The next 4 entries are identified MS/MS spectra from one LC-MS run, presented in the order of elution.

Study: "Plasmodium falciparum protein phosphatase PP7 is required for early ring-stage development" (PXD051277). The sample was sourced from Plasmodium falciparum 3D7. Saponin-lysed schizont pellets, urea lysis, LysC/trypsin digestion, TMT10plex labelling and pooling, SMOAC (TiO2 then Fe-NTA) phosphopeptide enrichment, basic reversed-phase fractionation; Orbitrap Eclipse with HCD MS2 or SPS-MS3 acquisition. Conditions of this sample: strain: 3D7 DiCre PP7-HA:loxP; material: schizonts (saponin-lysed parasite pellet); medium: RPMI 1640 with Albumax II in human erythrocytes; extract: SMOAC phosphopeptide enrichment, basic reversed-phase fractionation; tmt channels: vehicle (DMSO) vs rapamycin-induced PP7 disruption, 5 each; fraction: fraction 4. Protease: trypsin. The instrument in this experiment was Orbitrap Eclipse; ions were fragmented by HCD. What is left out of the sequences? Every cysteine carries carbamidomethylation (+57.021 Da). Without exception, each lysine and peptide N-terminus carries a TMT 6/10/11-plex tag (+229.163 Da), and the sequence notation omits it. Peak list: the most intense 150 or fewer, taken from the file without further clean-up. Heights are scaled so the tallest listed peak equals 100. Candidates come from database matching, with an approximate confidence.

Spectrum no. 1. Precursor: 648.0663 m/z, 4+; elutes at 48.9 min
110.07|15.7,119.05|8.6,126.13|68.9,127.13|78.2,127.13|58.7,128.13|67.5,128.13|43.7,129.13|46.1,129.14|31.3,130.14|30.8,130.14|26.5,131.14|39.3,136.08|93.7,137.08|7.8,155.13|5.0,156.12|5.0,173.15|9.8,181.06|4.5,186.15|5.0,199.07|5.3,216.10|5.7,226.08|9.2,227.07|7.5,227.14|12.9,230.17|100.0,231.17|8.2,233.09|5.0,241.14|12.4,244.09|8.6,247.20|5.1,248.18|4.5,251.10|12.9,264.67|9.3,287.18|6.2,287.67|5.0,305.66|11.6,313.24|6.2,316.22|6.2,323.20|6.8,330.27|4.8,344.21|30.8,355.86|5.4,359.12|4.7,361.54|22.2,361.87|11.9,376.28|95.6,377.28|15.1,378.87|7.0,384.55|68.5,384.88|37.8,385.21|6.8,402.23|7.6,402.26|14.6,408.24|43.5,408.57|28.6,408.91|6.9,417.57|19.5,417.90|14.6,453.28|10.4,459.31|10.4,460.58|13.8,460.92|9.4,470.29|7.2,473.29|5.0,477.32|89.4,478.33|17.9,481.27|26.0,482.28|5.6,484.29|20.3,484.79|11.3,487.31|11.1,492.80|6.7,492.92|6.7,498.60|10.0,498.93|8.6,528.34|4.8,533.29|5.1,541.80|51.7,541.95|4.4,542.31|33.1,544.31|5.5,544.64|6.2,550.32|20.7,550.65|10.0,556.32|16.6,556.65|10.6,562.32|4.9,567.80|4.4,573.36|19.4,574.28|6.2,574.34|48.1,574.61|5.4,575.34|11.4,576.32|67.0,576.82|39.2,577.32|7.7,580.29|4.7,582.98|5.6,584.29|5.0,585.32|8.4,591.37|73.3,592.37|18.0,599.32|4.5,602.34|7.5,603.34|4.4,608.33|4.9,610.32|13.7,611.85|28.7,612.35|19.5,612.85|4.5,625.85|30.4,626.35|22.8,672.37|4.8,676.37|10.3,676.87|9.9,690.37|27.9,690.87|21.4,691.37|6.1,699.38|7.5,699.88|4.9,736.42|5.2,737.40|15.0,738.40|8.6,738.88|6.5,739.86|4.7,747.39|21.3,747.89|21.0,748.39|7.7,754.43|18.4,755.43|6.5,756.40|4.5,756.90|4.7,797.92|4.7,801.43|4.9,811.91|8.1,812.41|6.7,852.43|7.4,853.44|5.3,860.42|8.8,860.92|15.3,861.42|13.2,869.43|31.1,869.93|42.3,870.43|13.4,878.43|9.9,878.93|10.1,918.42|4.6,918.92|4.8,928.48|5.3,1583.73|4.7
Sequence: NHEKDS(+79.97)VENEDYNTK (firm)
Molecular formula: C98[13C]12H173N25[15N]3O41P | Calculated mass: 2588.2364 Da | Bond coverage: 9 of 14 | From protein: Uncharacterized protein (PF3D7_0507800, Q8I425)
Peak assignments:
ion	m/z
imm(H)	110.07
reporter ion	126.13
reporter ion	127.13
reporter ion	127.13
reporter ion	128.13
reporter ion	128.13
reporter ion	129.13
reporter ion	129.14
reporter ion	130.14
reporter ion	130.14
reporter ion	131.14
imm(Y)	136.08
imm(Y) isotope	137.08
int NT	216.10
int EN-H2O	226.08
cleaved tag	230.17
cleaved tag isotope	231.17
b2²⁺	241.14
int EN	244.09
y3-H2O²⁺	287.18
y3-NH3²⁺	287.67
b3²⁺	305.66
a1	316.22
b4³⁺	323.20
b1	344.21
int NED	359.12
b5³⁺	361.54
b5³⁺ isotope	361.87
y1	376.28
y1 isotope	377.28
a2	453.28
y2-H2O	459.31
int KD	473.29
y2	477.32
y2 isotope	478.33
b2	481.27
b2 isotope	482.28
b4²⁺	484.29
b4²⁺ isotope	484.79
int EK	487.31
b5-NH3²⁺	533.29
b5²⁺	541.80
b5²⁺ isotope	542.31
y3-H2O	573.36
y3-NH3	574.34
y3-NH3 isotope	575.34
b6-H3PO4²⁺	576.32
b6-H3PO4²⁺ isotope	576.82
b6-H3PO4²⁺ 2nd isotope	577.32
y3	591.37
y3 isotope	592.37
int EKD	602.34
int EKD isotope	603.34
b3	610.32
b7-H3PO4²⁺	625.85
b7-H3PO4²⁺ isotope	626.35
b8-H3PO4²⁺	690.37
b8-H3PO4²⁺ isotope	690.87
b8-H3PO4²⁺ 2nd isotope	691.37
y4-H2O	736.42
y4-NH3	737.40
y4-NH3 isotope	738.40
b9-H3PO4²⁺	747.39
b9-H3PO4²⁺ isotope	747.89
b9-H3PO4²⁺ 2nd isotope	748.39
y4	754.43
y4 isotope	755.43
b10-H3PO4²⁺	811.91
b10-H3PO4²⁺ isotope	812.41
y5-NH3	852.43
y5-NH3 isotope	853.44
b11-H3PO4²⁺	869.43
b11-H3PO4²⁺ isotope	869.93
b11-H3PO4²⁺ 2nd isotope	870.43
b11²⁺	918.42
b11²⁺ isotope	918.92

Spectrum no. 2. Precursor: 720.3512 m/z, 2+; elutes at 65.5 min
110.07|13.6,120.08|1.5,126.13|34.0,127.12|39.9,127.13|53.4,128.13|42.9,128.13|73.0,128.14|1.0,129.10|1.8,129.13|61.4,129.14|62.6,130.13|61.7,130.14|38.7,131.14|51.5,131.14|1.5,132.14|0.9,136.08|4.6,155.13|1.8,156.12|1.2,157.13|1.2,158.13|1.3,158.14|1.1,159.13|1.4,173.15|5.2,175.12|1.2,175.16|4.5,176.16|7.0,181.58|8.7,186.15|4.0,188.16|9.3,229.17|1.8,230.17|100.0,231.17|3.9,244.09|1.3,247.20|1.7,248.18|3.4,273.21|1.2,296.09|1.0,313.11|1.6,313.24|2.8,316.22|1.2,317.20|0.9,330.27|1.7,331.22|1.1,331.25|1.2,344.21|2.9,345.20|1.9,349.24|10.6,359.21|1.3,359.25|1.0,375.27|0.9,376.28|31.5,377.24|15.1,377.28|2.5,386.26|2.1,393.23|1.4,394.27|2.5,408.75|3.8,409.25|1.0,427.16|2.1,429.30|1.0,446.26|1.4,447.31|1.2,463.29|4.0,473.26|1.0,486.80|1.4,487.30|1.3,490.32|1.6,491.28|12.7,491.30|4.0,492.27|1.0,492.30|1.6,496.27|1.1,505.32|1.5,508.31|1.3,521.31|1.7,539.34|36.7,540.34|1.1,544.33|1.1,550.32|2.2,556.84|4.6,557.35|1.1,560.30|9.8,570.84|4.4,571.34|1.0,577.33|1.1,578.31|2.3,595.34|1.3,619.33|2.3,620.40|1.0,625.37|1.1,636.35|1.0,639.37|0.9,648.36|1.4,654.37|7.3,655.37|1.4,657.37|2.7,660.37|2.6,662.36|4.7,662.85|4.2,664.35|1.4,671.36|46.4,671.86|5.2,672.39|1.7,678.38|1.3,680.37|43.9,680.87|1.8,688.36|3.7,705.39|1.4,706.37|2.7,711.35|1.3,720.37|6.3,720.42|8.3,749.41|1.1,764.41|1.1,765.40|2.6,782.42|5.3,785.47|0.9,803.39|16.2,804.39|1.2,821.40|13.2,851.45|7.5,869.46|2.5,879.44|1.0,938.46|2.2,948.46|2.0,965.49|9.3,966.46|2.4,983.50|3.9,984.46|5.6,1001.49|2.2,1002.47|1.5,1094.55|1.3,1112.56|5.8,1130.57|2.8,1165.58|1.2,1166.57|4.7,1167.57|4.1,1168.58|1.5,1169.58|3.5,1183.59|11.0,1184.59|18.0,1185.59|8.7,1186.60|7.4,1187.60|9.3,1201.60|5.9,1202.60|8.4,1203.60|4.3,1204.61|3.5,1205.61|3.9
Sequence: FNS(+79.97)QDYK (firm)
Molecular formula: C56[13C]8H97N12[15N]2O21P | Calculated mass: 1438.6899 Da | Bond coverage: 6 of 6 | From protein: Plasmodium RESA N-terminal domain-containing protein (PF3D7_0831500, A0A143ZW02)
Peak assignments:
ion	m/z
imm(F)	120.08
reporter ion	126.13
reporter ion	127.12
reporter ion	127.13
reporter ion	128.13
reporter ion	128.13
reporter ion	128.14
reporter ion	129.13
reporter ion	129.14
reporter ion	130.13
reporter ion	130.14
reporter ion	131.14
reporter ion	131.14
reporter ion isotope	132.14
imm(Y)	136.08
cleaved tag	230.17
cleaved tag isotope	231.17
a1	349.24
y1-NH3	359.25
y1	376.28
b1	377.24
y1 isotope	377.28
a2	463.29
b2	491.28
y2	539.34
y2 isotope	540.34
b3-H3PO4	560.30
y3-H2O	636.35
y3	654.37
y3 isotope	655.37
precursor-H3PO4²⁺	671.36
precursor-H3PO4²⁺ isotope	671.86
b4-H3PO4	688.36
precursor-H2O²⁺	711.35
y4-H2O	764.41
y4-NH3	765.40
y4	782.42
b5-H3PO4	803.39
b5-H3PO4 isotope	804.39
y5-H3PO4	851.45
y6-H3PO4	965.49
b6-H3PO4	966.46

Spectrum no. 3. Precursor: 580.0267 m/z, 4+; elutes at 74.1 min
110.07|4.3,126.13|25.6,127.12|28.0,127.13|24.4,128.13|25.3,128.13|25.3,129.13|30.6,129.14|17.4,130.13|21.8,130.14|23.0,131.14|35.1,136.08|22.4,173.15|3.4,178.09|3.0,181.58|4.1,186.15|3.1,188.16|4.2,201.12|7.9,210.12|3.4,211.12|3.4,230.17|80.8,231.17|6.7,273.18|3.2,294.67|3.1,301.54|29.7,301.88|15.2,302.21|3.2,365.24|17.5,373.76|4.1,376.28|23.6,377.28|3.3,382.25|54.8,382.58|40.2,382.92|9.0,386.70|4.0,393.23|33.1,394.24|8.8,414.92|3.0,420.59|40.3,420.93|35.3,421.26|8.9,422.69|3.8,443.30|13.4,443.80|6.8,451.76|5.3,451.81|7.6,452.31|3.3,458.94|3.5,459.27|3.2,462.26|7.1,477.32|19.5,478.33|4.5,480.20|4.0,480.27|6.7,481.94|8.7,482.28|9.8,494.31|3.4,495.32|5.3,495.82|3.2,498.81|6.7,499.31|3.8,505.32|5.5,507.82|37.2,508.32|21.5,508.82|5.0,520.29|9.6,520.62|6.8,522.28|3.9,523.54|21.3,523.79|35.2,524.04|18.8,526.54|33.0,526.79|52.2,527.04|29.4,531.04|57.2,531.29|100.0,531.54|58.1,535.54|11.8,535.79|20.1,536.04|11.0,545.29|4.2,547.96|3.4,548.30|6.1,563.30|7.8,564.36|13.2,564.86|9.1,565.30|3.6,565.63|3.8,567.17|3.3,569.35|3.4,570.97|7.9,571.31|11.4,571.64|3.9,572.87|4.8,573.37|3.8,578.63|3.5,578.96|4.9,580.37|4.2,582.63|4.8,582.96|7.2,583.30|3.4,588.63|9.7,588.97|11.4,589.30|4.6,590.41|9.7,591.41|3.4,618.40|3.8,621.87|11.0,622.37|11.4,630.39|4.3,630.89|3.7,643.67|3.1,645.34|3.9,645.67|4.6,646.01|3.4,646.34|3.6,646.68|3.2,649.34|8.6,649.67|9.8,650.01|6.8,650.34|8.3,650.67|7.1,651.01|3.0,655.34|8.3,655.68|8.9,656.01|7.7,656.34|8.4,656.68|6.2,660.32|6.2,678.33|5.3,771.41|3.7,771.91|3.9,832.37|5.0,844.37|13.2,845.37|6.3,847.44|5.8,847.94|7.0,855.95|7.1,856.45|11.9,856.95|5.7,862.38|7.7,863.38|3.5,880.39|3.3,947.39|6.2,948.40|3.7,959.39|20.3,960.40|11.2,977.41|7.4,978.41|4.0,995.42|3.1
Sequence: YST(+79.97)DS(+79.97)DDIERRLTK (good); YS(+79.97)TDS(+79.97)DDIERRLTK (speculative)
Molecular formula: C86[13C]8H157N23[15N]2O38P2 | Calculated mass: 2316.0806 Da | Bond coverage: 10 of 13 | From protein: Uncharacterized protein (PF3D7_1466800, Q8IKG9)
Peak assignments (first sequence):
ion	m/z
reporter ion	126.13
reporter ion	127.12
reporter ion	127.13
reporter ion	128.13
reporter ion	128.13
reporter ion	129.13
reporter ion	129.14
reporter ion	130.13
reporter ion	130.14
reporter ion	131.14
imm(Y)	136.08
cleaved tag	230.17
cleaved tag isotope	231.17
y5³⁺	301.54
y5³⁺ isotope	301.88
y5³⁺ 2nd isotope	302.21
a1	365.24
y4²⁺	373.76
y1	376.28
y1 isotope	377.28
y7³⁺	382.25
y7³⁺ isotope	382.58
y7³⁺ 2nd isotope	382.92
b1	393.23
b1 isotope	394.24
y8³⁺	420.59
y8³⁺ isotope	420.93
y8³⁺ 2nd isotope	421.26
y5-NH3²⁺	443.30
y5-NH3²⁺ isotope	443.80
y5²⁺	451.81
y5²⁺ isotope	452.31
y9³⁺	458.94
y9³⁺ isotope	459.27
b2-H2O	462.26
y2	477.32
y2 isotope	478.33
b2	480.27
y6-NH3²⁺	507.82
y6-NH3²⁺ isotope	508.32
y6-NH3²⁺ 2nd isotope	508.82
b3-H3PO4	563.30
y7-NH3²⁺	564.36
y7-NH3²⁺ isotope	564.86
y7²⁺	572.87
y7²⁺ isotope	573.37
y3	590.41
y3 isotope	591.41
y8-NH3²⁺	621.87
y8-NH3²⁺ isotope	622.37
y8²⁺	630.39
y8²⁺ isotope	630.89
b4-H3PO4	678.33

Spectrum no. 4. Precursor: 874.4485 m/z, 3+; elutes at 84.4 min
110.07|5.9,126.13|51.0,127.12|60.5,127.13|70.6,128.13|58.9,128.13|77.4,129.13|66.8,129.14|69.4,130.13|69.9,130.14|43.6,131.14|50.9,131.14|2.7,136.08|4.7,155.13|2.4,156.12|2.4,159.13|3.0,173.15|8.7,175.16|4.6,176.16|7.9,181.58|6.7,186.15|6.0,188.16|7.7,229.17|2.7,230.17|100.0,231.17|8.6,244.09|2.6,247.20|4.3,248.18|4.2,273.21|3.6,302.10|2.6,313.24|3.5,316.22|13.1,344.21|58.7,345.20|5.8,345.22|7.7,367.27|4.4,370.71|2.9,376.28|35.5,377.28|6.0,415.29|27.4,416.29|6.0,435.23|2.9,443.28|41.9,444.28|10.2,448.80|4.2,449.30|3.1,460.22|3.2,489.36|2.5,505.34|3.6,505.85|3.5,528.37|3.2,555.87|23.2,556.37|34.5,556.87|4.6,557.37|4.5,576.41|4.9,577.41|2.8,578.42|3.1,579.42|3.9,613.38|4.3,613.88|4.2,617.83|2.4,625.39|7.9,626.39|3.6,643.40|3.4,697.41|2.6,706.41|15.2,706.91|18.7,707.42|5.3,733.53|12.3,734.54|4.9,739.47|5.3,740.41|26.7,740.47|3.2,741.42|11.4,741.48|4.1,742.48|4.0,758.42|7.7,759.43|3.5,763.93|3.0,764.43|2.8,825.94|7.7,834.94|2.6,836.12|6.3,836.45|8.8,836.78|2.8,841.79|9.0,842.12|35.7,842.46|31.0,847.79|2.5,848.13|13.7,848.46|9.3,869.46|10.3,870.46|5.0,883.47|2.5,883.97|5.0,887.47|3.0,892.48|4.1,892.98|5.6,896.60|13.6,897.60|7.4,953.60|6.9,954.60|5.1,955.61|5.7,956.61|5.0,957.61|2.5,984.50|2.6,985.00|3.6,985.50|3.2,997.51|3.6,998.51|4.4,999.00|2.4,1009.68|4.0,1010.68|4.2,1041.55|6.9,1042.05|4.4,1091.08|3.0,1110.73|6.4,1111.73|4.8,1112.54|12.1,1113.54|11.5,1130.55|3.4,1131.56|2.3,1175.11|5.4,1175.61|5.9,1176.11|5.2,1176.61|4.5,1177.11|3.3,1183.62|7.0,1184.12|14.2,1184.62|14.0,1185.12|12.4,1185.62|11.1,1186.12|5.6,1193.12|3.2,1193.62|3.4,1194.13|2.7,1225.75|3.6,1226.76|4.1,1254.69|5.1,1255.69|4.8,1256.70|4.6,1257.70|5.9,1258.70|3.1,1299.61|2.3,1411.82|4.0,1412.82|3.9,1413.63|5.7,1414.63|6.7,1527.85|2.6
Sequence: NVIS(+79.97)DEQDGEDTLYKK (firm)
Molecular formula: C102[13C]12H185N23[15N]3O41P | Calculated mass: 2620.3242 Da | Bond coverage: 12 of 15 | From protein: Uncharacterized protein PFD1115c (PFD1115c, Q8IFN0)
Peak assignments:
ion	m/z
reporter ion	126.13
reporter ion	127.12
reporter ion	127.13
reporter ion	128.13
reporter ion	128.13
reporter ion	129.13
reporter ion	129.14
reporter ion	130.13
reporter ion	130.14
reporter ion	131.14
reporter ion	131.14
imm(Y)	136.08
cleaved tag	230.17
cleaved tag isotope	231.17
int QD	244.09
int DGE	302.10
a1	316.22
b1	344.21
b1 isotope	345.22
y2²⁺	367.27
y1	376.28
y1 isotope	377.28
a2	415.29
a2 isotope	416.29
b2	443.28
b2 isotope	444.28
y3²⁺	448.80
y3²⁺ isotope	449.30
y4²⁺	505.34
y4²⁺ isotope	505.85
a3	528.37
y5²⁺	555.87
b3	556.37
b3 isotope	557.37
y6²⁺	613.38
y6²⁺ isotope	613.88
b4-H3PO4	625.39
b4-H3PO4 isotope	626.39
y8-H2O²⁺	697.41
y8²⁺	706.41
y8²⁺ isotope	706.91
y8²⁺ 2nd isotope	707.42
y2	733.53
y2 isotope	734.54
b5-H3PO4	740.41
b5-H3PO4 isotope	741.42
y9²⁺	763.93
y9²⁺ isotope	764.43
precursor-H3PO4³⁺	841.79
b6-H3PO4	869.46
b6-H3PO4 isotope	870.46
y11-H2O²⁺	883.47
y11-NH3²⁺	883.97
y11²⁺	892.48
y11²⁺ isotope	892.98
y3	896.60
y3 isotope	897.60
y13-H3PO4²⁺	984.50
y13-H3PO4²⁺ isotope	985.00
y13-H3PO4²⁺ 2nd isotope	985.50
b7-H3PO4	997.51
b7-H3PO4 isotope	998.51
y4	1009.68
y4 isotope	1010.68
y5	1110.73
y5 isotope	1111.73
b8-H3PO4	1112.54
b8-H3PO4 isotope	1113.54
y15-H2O²⁺	1130.55
y6	1225.75
y6 isotope	1226.76
y8	1411.82
y8 isotope	1412.82
b11-H3PO4	1413.63
b11-H3PO4 isotope	1414.63